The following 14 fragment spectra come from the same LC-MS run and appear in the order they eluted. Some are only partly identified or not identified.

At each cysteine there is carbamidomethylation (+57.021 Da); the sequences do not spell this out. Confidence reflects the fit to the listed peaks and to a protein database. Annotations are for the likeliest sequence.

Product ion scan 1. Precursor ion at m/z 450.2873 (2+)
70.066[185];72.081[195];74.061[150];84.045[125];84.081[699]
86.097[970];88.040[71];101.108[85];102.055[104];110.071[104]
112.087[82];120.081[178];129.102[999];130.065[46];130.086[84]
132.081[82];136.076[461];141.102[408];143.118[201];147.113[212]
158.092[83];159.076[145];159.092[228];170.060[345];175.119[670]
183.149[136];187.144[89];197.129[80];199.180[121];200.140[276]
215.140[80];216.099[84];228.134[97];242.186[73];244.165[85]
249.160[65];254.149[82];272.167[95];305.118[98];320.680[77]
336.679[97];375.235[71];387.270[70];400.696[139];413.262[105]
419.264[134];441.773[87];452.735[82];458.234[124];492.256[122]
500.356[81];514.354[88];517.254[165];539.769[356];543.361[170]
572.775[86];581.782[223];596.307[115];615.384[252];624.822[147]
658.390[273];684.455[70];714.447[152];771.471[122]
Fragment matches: y1 = 175.12; y3 = 387.27; y5 = 543.36; y6 = 658.39; y7 = 771.47; b2 = 242.19; y1-NH3 = 158.09; a1 = 101.11; precursor-NH3²⁺ = 441.77; immonium V = 72.08; immonium K-NH3 = 84.08; immonium L/I = 86.10; immonium R-NH3 = 112.09
Possible peptides:
1) KLN[Deamidated]GVVLR	99%
Modified residues: deamidation on N3
Source protein: PCI domain-containing protein (PSYICH_LOCUS8796, A0A9P0CZE2)
Protein positions: 68-75

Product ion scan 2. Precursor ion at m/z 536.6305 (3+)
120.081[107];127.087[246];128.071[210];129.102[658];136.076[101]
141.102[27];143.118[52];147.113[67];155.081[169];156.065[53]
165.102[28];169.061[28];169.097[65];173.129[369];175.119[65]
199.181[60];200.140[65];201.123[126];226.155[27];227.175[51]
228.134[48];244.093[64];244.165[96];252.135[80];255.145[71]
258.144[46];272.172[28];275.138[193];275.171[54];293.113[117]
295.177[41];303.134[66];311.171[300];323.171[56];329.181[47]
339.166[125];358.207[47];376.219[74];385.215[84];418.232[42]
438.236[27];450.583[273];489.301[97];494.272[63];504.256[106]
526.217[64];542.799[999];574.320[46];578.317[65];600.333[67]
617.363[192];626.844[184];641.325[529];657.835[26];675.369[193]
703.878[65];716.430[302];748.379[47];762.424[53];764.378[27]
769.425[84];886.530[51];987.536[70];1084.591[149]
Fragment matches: y1 = 175.12; y2 = 272.17; y6 = 762.42; y8 = 987.54; y8²⁺ = 494.27; y9 = 1084.59; y9²⁺ = 542.80; y10²⁺ = 578.32; y11²⁺ = 626.84; y12²⁺ = 675.37; y12³⁺ = 450.58; y13²⁺ = 703.88; b2 = 201.12; b3 = 258.14; y2-NH3 = 255.15; a2 = 173.13; int. GPP = 252.14; int. PPQ = 323.17; immonium F = 120.08
Possible peptides:
1) SLGPPAPPQFSQKPR picked at isotope +1	99%
Modified residues: none
Source protein: Titin (PSYICH_LOCUS13344, A0A9P0D1M7)
Protein positions: 223-237

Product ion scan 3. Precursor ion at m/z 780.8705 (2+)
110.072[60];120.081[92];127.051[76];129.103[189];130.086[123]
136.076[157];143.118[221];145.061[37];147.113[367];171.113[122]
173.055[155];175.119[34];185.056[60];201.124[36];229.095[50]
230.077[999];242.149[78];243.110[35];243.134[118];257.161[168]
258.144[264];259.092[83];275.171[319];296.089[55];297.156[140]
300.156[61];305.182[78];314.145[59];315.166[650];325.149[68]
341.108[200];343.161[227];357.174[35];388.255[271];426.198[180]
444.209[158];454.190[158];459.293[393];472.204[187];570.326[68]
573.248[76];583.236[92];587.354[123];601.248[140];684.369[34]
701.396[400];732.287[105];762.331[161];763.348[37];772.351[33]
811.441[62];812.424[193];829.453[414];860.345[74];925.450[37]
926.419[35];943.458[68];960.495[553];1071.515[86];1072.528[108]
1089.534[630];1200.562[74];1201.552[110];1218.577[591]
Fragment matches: y1 = 147.11; y2 = 275.17; y3 = 388.26; y4 = 459.29; y5 = 587.35; y6 = 701.40; y7 = 829.45; y8 = 960.50; y9 = 1089.53; y10 = 1218.58; b2 = 173.06; b3 = 230.08; b4 = 343.16; b5 = 472.20; b6 = 601.25; b7 = 732.29; b8 = 860.35; y1-H2O = 129.10; y1-NH3 = 130.09; y2-H2O = 257.16; y2-NH3 = 258.14; y5-NH3 = 570.33; y6-NH3 = 684.37; y7-NH3 = 812.42; y8-NH3 = 943.46; y10-H2O = 1200.56; y10-NH3 = 1201.55; b4-H2O = 325.15; b5-H2O = 454.19; b6-H2O = 583.24; a2 = 145.06; a4 = 315.17; a5 = 444.21; a6 = 573.25; precursor-NH3²⁺ = 772.35; int. GL-CO = 143.12; int. GL = 171.11; int. LQ = 242.15; int. QN = 243.11; int. LE = 243.13; int. EE = 259.09; int. GLE = 300.16; int. NQA = 314.15
Possible peptides:
1) N[Deamidated]GGLEEMQNQALQK	99%
Modified residues: deamidation on N1
Source protein: phosphoserine transaminase (PSYICH_LOCUS8318, A0A9P0G9T0)
Protein positions: 259-272

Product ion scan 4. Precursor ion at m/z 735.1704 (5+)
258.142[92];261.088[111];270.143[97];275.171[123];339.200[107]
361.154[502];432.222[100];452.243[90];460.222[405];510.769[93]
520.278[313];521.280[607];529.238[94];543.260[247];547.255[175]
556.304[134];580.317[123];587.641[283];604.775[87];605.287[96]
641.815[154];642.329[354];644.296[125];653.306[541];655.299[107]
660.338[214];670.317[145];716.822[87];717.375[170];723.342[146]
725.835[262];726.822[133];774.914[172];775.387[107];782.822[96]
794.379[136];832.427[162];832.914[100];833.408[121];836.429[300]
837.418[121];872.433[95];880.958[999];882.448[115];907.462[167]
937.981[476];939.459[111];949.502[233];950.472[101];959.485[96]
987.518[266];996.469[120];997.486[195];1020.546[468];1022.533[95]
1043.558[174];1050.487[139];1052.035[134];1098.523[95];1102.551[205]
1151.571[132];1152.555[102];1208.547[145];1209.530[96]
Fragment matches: y2 = 275.17; y13²⁺ = 774.91; y14²⁺ = 832.43; y15²⁺ = 880.96; y15³⁺ = 587.64; y16²⁺ = 937.98; y17²⁺ = 987.52; y18²⁺ = 1052.04; y19²⁺ = 1102.55; b7 = 836.43; b8 = 949.50; b9 = 1020.55; b9²⁺ = 510.77; b10 = 1151.57; y2-NH3 = 258.14; y15-NH3²⁺ = 872.43
Possible peptides:
1) IINTHQELAMEGQTEVNPDEQVNHHFVALVQK picked at isotope +3	90%
Modified residues: none
Source protein: Ubiquitin carboxyl-terminal hydrolase (PSYICH_LOCUS13794, A0A9P0GJK8)
Protein positions: 146-177

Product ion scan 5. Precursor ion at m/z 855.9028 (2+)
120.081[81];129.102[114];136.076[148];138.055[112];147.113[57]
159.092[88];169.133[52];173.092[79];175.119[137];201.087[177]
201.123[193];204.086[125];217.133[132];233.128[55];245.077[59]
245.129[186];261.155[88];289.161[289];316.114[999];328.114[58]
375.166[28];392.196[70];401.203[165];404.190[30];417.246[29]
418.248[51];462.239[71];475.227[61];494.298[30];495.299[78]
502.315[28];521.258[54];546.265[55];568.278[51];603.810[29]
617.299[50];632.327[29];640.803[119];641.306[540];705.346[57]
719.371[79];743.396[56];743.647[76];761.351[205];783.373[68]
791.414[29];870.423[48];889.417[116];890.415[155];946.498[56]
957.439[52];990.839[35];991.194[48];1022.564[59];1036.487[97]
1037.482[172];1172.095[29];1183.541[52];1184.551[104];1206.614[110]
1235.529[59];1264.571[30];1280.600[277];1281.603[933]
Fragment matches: y1 = 175.12; y2 = 289.16; y3 = 404.19; y4 = 475.23; y5 = 546.27; y6 = 617.30; y8 = 761.35; y9 = 889.42; y10 = 1036.49; y11 = 1183.54; y12 = 1280.60; y12²⁺ = 640.80; b2 = 201.09; b3 = 316.11; a2 = 173.09; int. PFF = 392.20; immonium F = 120.08; y12²⁺ M+1 = 641.31; y9 M+1 = 890.42; y10 M+1 = 1037.48; y11 M+1 = 1184.55; y12 M+1 = 1281.60
Possible peptides:
1) AEDIPFFQGSAAADNR picked at isotope +2	99%
Modified residues: none
Source protein: Laminin subunit beta-1 (PSYICH_LOCUS4601, A0A9P0CS25)
Protein positions: 723-738

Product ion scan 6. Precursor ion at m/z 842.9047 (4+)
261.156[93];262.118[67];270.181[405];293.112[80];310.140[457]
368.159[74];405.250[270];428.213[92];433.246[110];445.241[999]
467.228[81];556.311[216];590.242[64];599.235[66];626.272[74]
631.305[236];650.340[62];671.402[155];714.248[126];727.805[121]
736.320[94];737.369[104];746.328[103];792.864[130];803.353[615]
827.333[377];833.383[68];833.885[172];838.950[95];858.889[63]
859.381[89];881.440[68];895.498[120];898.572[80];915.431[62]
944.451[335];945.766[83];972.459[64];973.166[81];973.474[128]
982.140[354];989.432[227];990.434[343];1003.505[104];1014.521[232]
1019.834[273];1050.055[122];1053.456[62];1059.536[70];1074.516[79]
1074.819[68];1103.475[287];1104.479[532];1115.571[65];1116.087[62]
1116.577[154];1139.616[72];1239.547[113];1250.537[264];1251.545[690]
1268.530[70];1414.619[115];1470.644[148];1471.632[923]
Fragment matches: y2 = 310.14; y17²⁺ = 1050.06; b5 = 599.24; b6 = 714.25; b7 = 827.33; b12 = 1268.53; b16²⁺ = 858.89; b17²⁺ = 915.43; b25³⁺ = 944.45; b26³⁺ = 982.14; b27³⁺ = 1019.83; y2-NH3 = 293.11; y7-H2O²⁺ = 467.23; b11-H2O²⁺ = 590.24; int. TEH = 368.16
Possible peptides:
1) ACTEHDLPEGSAPTIHLLYRPGHYDILYQ picked at isotope +2	85%
2) something else	15%
Modified residues: only the fixed ones
Source protein: Ubiquitin thioesterase (PSYICH_LOCUS5235, A0A9P0GBR0)
Protein positions: 239-267

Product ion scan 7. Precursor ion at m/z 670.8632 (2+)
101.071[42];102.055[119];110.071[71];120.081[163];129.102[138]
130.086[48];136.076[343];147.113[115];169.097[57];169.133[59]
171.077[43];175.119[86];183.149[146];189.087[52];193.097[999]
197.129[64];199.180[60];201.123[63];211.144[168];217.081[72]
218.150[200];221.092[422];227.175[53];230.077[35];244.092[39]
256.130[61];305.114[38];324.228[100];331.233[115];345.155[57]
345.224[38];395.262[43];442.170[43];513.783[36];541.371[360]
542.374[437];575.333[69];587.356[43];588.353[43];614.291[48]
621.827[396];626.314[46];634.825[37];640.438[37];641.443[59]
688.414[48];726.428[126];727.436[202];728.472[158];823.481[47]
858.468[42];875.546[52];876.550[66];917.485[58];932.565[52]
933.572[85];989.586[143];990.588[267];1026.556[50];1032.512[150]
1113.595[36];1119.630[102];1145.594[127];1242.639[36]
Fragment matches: y1 = 147.11; y2 = 218.15; y3 = 331.23; y5 = 541.37; y6 = 640.44; b2 = 221.09; y1-H2O = 129.10; y1-NH3 = 130.09; y2-NH3 = 201.12; a2 = 193.10; int. EGG = 244.09; int. PLI = 324.23; int. PLIA = 395.26; immonium E = 102.06; immonium F = 120.08; immonium Y = 136.08; y5 M+1 = 542.37; y6 M+1 = 641.44
Possible peptides:
1) GYEGGFSVPLIAK picked at isotope +3	99%
Modified residues: none
Source protein: 3-hydroxyisobutyrate dehydrogenase (PSYICH_LOCUS6988, A0A9P0GDR8)
Protein positions: 249-261

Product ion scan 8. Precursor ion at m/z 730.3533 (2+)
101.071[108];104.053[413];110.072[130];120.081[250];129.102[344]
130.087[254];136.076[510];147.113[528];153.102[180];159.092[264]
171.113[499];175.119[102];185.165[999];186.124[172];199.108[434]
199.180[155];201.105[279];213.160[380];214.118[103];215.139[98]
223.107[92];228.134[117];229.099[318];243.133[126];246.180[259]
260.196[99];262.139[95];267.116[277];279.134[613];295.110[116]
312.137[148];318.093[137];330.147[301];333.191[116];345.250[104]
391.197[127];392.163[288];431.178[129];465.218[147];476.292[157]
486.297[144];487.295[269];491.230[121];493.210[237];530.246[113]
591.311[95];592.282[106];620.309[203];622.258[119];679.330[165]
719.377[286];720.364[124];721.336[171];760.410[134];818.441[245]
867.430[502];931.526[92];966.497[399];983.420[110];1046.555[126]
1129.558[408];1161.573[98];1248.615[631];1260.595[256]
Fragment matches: y1 = 147.11; y2 = 246.18; y3 = 345.25; y4 = 476.29; y5 = 591.31; y6 = 720.36; y7 = 867.43; y8 = 966.50; y9 = 1129.56; y10 = 1260.60; y11²⁺ = 679.33; b2 = 199.11; b3 = 330.15; b4 = 493.21; b5 = 592.28; b8 = 983.42; y1-H2O = 129.10; y1-NH3 = 130.09; b3-H2O = 312.14; a2 = 171.11; a4 = 465.22; precursor-NH3²⁺ = 721.34; int. PM-CO = 201.11; int. PM = 229.10; int. MY-CO = 267.12; int. MY = 295.11; int. PMY = 392.16; int. PMYV = 491.23; immonium M = 104.05; immonium F = 120.08; immonium Y = 136.08
Possible peptides:
1) TPMYVFEDMVVK picked at isotope +1	99%
Modified residues: none
Source protein: Uncharacterized protein (PSYICH_LOCUS8387, A0A9P0D1C8)
Protein positions: 1514-1525

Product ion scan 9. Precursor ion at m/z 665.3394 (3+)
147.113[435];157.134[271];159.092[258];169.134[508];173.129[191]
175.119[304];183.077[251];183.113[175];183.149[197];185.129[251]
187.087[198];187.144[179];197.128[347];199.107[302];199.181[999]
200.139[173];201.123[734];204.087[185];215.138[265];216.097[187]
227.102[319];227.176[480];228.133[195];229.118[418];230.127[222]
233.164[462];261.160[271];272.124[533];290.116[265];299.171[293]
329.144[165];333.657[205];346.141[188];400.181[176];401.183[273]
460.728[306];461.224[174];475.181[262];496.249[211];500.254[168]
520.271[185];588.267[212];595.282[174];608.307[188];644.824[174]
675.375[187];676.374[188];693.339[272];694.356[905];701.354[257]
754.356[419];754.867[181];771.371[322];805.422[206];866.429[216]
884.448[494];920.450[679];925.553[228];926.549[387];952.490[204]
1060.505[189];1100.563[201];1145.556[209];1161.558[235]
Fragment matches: y1 = 147.11; y3²⁺ = 199.11; y6²⁺ = 333.66; y8 = 866.43; y12²⁺ = 644.82; b2 = 261.16; b5 = 608.31; a2 = 233.16
Possible peptides:
1) FLSPYPPPIDSLPGDYSK picked at isotope +1	65%
2) something else	35%

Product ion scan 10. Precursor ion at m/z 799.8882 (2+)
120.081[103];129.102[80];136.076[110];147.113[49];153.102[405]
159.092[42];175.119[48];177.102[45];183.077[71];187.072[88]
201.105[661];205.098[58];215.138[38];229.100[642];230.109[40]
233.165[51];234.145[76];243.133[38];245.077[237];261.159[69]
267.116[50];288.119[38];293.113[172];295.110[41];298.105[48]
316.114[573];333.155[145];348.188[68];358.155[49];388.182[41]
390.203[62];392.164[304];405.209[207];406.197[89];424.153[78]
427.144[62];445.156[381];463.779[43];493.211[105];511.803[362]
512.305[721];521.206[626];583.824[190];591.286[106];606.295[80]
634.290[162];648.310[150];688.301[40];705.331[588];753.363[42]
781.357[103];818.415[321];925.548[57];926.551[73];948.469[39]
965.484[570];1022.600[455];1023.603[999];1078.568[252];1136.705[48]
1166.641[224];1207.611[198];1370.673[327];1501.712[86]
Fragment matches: y1 = 147.11; y2 = 234.15; y3 = 348.19; y4 = 405.21; y5 = 591.29; y6 = 648.31; y7 = 705.33; y8 = 818.42; y9 = 965.48; y10 = 1078.57; y11 = 1207.61; y12 = 1370.67; y13 = 1501.71; b2 = 229.10; b3 = 392.16; b4 = 521.21; b5 = 634.29; b6 = 781.36; y1-H2O = 129.10; y4-NH3 = 388.18; y7-NH3 = 688.30; a2 = 201.11; a4 = 493.21; a5 = 606.30; a6 = 753.36; int. EI-CO = 215.14; int. IF-CO = 233.17; int. EI = 243.13; int. IF = 261.16; int. MY-CO = 267.12; int. YE = 293.11; int. MY = 295.11; int. EIF = 390.20; int. YEI = 406.20; int. MYE = 424.15; immonium F = 120.08; immonium Y = 136.08; immonium W = 159.09
Possible peptides:
1) PMYEIFLGGWGNSK	99%
Modified residues: none
Source protein: Farnesoic acid O-methyl transferase domain-containing protein (PSYICH_LOCUS7491, A0A9P0CVC4)
Protein positions: 47-60
Cleavage: one end was not made by the enzyme

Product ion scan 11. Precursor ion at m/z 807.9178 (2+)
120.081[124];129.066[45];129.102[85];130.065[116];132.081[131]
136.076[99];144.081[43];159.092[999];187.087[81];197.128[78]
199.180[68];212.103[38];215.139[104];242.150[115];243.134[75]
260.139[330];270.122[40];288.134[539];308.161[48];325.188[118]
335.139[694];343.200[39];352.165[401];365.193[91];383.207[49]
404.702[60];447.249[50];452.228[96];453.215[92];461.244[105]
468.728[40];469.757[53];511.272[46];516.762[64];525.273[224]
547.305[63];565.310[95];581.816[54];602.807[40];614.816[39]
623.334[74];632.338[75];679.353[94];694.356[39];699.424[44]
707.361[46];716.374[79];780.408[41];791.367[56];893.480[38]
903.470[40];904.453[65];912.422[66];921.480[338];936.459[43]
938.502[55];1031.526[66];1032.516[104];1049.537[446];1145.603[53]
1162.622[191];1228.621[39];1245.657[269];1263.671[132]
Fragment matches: y2 = 352.17; y3 = 453.22; y5 = 694.36; b3 = 365.19; b4 = 452.23; b5 = 565.31; b6 = 679.35; b7²⁺ = 404.70; b8 = 921.48; b8²⁺ = 461.24; b9 = 1049.54; b9²⁺ = 525.27; b10 = 1162.62; b10²⁺ = 581.82; b11 = 1263.67; b11²⁺ = 632.34; b5-H2O = 547.31; b7-NH3 = 791.37; b8-H2O = 903.47; b8-NH3 = 904.45; b9-H2O = 1031.53; b9-NH3 = 1032.52; b9-NH3²⁺ = 516.76; b10-NH3 = 1145.60; b11-H2O = 1245.66; b11-H2O²⁺ = 623.33; b12-H2O²⁺ = 716.37; a8 = 893.48; int. IT-H2O = 197.13; int. IT = 215.14; int. LQ = 242.15; int. EL = 243.13; int. TW-CO = 260.14; int. TW-H2O = 270.12; int. TW = 288.13; int. QIT-H2O = 325.19; int. QIT = 343.20; immonium F = 120.08; immonium W = 159.09
Possible peptides:
1) LNHSLNELQITWF	99%
Modified residues: none
Source protein: Aconitate hydratase, mitochondrial (PSYICH_LOCUS15597, A0A9P0GMS2)
Protein positions: 760-772
Cleavage: one end was not made by the enzyme

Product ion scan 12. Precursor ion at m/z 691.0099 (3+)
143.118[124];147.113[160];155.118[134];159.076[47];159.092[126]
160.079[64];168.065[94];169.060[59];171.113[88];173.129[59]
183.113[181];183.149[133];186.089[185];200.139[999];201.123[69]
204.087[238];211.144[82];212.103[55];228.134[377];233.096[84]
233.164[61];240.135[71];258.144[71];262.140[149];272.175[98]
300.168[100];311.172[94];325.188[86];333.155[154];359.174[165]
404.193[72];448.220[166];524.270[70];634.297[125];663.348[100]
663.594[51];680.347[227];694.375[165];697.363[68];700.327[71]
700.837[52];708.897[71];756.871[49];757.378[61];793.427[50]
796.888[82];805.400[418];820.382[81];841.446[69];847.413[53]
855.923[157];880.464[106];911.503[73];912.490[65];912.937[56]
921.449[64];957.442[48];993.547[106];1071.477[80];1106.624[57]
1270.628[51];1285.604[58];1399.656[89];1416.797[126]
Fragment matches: y1 = 147.11; y2 = 262.14; y3 = 448.22; y4 = 634.30; y5 = 820.38; y6 = 957.44; y7 = 1071.48; y9 = 1285.60; y10 = 1399.66; y10²⁺ = 700.33; y11²⁺ = 756.87; y12²⁺ = 805.40; y13²⁺ = 855.92; y14²⁺ = 921.45; b2 = 228.13; b3 = 359.17; y12-NH3²⁺ = 796.89; y13-NH3²⁺ = 847.41; y14-NH3²⁺ = 912.94; a2 = 200.14; int. PL-CO = 183.15; int. PL = 211.14; int. MT = 233.10; int. PLN = 325.19; immonium W = 159.09; y11²⁺ M+1 = 757.38
Possible peptides:
1) NLMTPLNTLNHWWWDK picked at isotope +2	99%
Modified residues: none
Source protein: Cystathionine beta-synthase (PSYICH_LOCUS10990, A0A9P0D205)
Protein positions: 386-401

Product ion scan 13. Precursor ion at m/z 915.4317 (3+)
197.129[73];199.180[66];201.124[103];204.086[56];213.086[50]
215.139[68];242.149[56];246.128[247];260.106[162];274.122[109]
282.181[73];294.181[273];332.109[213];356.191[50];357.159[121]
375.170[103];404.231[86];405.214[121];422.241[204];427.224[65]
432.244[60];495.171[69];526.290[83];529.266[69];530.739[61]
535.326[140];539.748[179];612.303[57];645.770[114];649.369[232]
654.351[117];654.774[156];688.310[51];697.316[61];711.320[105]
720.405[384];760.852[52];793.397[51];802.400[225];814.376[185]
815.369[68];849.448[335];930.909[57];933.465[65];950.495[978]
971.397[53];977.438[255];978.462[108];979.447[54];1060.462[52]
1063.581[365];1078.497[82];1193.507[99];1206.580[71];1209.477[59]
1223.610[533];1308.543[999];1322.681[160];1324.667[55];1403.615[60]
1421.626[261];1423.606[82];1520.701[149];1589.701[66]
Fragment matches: y2 = 294.18; y3 = 422.24; y4 = 535.33; y5 = 649.37; y6 = 720.41; y7 = 849.45; y8 = 950.50; y9 = 1063.58; y10 = 1223.61; y11 = 1322.68; b2 = 197.13; b5 = 526.29; b6 = 654.35; b7 = 814.38; b8 = 977.44; b9 = 1078.50; b10 = 1193.51; b11 = 1308.54; b12 = 1421.63; b13 = 1520.70; y3-H2O = 404.23; y3-NH3 = 405.21; y8-NH3 = 933.47; y10-NH3 = 1206.58; b12-H2O = 1403.62; int. TI = 215.14; int. LQ = 242.15; int. CI-CO = 246.13; int. VC = 260.11; int. CI = 274.12; int. TDD = 332.11; int. NLQ = 356.19; int. CIT-H2O = 357.16; int. CIT = 375.17; int. YTDD = 495.17
Possible peptides:
1) VPTIDQCYTDDIVCITEANLQFK picked at isotope +1	85%
2) something else	15%
Modified residues: only the fixed ones
Source protein: NADH dehydrogenase [ubiquinone] 1 beta subcomplex subunit 10 (PSYICH_LOCUS9742, A0A9P0D1Q4)
Protein positions: 51-73

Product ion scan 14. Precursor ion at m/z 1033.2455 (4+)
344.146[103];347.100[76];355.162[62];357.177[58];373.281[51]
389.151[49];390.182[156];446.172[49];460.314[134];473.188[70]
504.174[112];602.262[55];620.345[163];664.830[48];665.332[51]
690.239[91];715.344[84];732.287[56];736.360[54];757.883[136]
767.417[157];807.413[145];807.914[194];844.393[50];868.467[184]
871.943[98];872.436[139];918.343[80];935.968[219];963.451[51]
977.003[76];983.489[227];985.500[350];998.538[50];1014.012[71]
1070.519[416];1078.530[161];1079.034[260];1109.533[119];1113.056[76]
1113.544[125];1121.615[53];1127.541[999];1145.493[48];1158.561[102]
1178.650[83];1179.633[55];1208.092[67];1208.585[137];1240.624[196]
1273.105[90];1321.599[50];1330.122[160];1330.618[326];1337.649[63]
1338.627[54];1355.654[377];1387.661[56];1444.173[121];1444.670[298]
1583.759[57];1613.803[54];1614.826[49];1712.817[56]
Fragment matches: y3 = 373.28; y4 = 460.31; y5 = 620.35; y6 = 767.42; y7 = 868.47; y8 = 983.49; y9 = 1070.52; y10 = 1127.54; y11 = 1240.62; y12 = 1355.65; y14 = 1583.76; y15 = 1712.82; b3 = 390.18; b5 = 602.26; b6 = 715.34; b7 = 844.39; b11²⁺ = 664.83; b13²⁺ = 757.88; b14 = 1613.80; b14²⁺ = 807.41; b15²⁺ = 871.94; b16²⁺ = 935.97; b17²⁺ = 985.50; b18²⁺ = 1014.01; b19²⁺ = 1078.53; b20²⁺ = 1158.56; b21²⁺ = 1208.09; b23²⁺ = 1330.12; b25²⁺ = 1444.17; y10-H2O = 1109.53; y12-H2O = 1337.65; y12-NH3 = 1338.63; b23-NH3²⁺ = 1321.60; int. VED = 344.15; int. GEC = 347.10; int. IEN = 357.18; int. ECV = 389.15; int. VGEC = 446.17; int. EDID = 473.19; int. CVED = 504.17; b11²⁺ M+1 = 665.33; b14²⁺ M+1 = 807.91; b19²⁺ M+1 = 1079.03; b21²⁺ M+1 = 1208.59; b23²⁺ M+1 = 1330.62; b25²⁺ M+1 = 1444.67
Possible peptides:
1) TKCPDIENKIESVVEQVGECVEDIDLGSDTFCSLIK picked at isotope +3	99%
Modified residues: only the fixed ones
Source protein: Uncharacterized protein (PSYICH_LOCUS2365, A0A9P0CK82)
Protein positions: 60-95

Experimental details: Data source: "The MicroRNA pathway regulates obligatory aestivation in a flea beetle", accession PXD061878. Sample source (organism): Psylliodes chrysocephalus. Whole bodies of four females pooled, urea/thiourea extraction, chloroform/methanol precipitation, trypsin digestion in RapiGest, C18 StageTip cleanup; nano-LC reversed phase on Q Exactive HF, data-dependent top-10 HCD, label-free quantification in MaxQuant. Proteolysis: trypsin. Fragmentation: HCD.